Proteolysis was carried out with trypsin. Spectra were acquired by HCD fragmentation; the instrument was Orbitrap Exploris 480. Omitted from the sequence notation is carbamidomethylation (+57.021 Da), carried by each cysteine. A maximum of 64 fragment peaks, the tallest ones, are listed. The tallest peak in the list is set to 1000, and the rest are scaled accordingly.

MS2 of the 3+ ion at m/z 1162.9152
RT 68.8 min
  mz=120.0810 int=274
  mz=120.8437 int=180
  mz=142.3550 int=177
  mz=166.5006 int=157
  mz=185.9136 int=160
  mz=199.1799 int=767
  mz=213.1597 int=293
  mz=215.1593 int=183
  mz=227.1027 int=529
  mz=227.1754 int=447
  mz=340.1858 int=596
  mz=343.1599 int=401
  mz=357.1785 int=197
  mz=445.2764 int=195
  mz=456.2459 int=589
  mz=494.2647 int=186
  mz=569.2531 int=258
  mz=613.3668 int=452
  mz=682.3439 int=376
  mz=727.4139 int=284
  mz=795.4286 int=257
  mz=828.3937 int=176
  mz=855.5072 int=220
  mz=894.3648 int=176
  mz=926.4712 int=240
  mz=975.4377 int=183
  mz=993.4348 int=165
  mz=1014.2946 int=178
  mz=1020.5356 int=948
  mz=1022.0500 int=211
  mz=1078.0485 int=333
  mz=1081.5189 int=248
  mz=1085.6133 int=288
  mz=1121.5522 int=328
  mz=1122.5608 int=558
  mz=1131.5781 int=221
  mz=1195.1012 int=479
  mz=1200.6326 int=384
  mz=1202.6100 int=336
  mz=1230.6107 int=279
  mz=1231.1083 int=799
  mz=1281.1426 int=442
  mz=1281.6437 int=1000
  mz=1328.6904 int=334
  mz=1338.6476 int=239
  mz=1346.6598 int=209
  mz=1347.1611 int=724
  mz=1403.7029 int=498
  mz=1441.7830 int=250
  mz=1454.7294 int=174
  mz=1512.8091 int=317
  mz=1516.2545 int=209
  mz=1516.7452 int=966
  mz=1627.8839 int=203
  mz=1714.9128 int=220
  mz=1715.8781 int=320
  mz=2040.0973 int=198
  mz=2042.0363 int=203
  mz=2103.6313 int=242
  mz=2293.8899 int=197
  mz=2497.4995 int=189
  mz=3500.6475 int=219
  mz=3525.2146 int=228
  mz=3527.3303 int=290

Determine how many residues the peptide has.
Its length is 32 residues.

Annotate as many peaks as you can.
1281.6437 (y24^2 13C); 1020.5356 (y19^2); 1231.1083 (y23^2 13C); 199.1799 (a2); 340.1858 (int. PEL); 456.2459 (b4); 227.1027 (int. PE); 1195.1012 (y22^2); 613.3668 (y6); 227.1754 (b2); 1281.1426 (y24^2); 343.1599 (int. LND); 1200.6326 (y11); 682.3439 (b6); 1328.6904 (y12); 1078.0485 (y20^2); 1121.5522 (y21^2); 1512.8091 (y14); 1085.6133 (y10); 727.4139 (y7); 1230.6107 (y23^2); 120.0810 (F immonium); 795.4286 (b7); 1441.7830 (y13); 1081.5189 (b10-NH3); 926.4712 (b8); 1714.9128 (y16); 855.5072 (y8); 1346.6598 (y25^2); 1516.2545 (y28^2); 357.1785 (int. LQD); 445.2764 (y4)

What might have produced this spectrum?
ILNDPELMTAFSDPEVMAALQDVMKNPANLAK
Probability correct: 99%